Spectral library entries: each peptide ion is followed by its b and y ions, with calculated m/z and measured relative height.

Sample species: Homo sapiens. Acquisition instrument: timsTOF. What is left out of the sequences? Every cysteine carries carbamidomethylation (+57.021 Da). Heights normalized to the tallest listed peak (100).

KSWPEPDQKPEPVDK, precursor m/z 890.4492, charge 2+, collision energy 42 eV
458.261 43 [y4]
499.266 100 [b4]
628.309 55 [b5]
684.356 87 [y6]
840.389 12 [b7]
940.510 37 [y8]
1096.542 25 [b9]
1378.685 59 [y12]

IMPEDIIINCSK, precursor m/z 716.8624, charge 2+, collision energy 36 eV
245.132 11 [b2]
394.175 10 [y3]
508.218 33 [y4]
586.254 6 [b5]
621.302 42 [y5]
699.338 7 [b6]
734.387 100 [y6]
847.471 14 [y7]
962.498 47 [y8]
1091.540 20 [y9]
1188.593 31 [y10]
1319.633 8 [y11]

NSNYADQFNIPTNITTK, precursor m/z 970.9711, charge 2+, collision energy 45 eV
248.160 16 [y2]
316.125 61 [b3]
462.292 10 [y4]
479.188 67 [b4]
550.226 29 [b5]
665.253 47 [b6]
774.436 100 [y7]
793.311 61 [b7]
887.520 37 [y8]
1054.422 42 [b9]
1167.506 23 [b10]
1264.559 8 [b11]
1462.754 45 [y13]

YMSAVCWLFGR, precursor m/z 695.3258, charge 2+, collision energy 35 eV
295.111 85 [b2]
379.209 100 [y3]
382.143 64 [b3]
552.249 51 [b5]
678.372 60 [y5]
712.279 51 [b6]
838.403 83 [y6]
937.471 11 [y7]
1008.508 73 [y8]
1095.540 10 [y9]
1226.581 48 [y10]

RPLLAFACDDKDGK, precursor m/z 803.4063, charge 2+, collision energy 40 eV
319.161 34 [y3]
447.256 25 [y4]
480.329 22 [b4]
551.366 27 [b5]
562.283 100 [y5]
677.310 37 [y6]
698.435 12 [b6]
769.472 15 [b7]
837.341 28 [y7]
908.378 10 [y8]
929.503 21 [b8]
1044.530 23 [b9]
1055.446 24 [y9]
1126.483 11 [y10]
1159.556 24 [b10]

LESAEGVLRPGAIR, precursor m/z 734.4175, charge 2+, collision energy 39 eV
243.134 88 [b2]
513.314 67 [y5]
530.246 100 [b5]
587.267 83 [b6]
669.415 36 [y6]
955.521 100 [b9]
1293.716 60 [b13]

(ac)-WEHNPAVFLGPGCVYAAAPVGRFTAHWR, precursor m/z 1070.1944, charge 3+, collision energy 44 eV
569.294 100 [y4]
670.342 69 [y5]
817.410 96 [y6]
1040.491 70 [b19 2+]
1093.557 88 [y20 2+]
1136.552 89 [b9]
1193.574 74 [b10]
1290.627 82 [b11]

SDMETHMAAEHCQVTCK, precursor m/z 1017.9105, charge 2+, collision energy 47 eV
307.143 100 [y2]
408.191 59 [y3]
564.197 18 [b5]
635.318 63 [y5]
701.256 88 [b6]
795.349 39 [y6]
832.296 8 [b7]
903.333 66 [b8]
932.408 51 [y7]
974.371 45 [b9]
1103.413 46 [b10]
1132.487 63 [y9]
1203.525 77 [y10]
1334.565 45 [y11]

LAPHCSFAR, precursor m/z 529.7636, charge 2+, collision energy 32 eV
393.224 9 [y3]
419.240 22 [b4]
480.257 53 [y4]
640.287 100 [y5]
666.303 30 [b6]
777.346 63 [y6]
813.371 33 [b7]
874.399 75 [y7]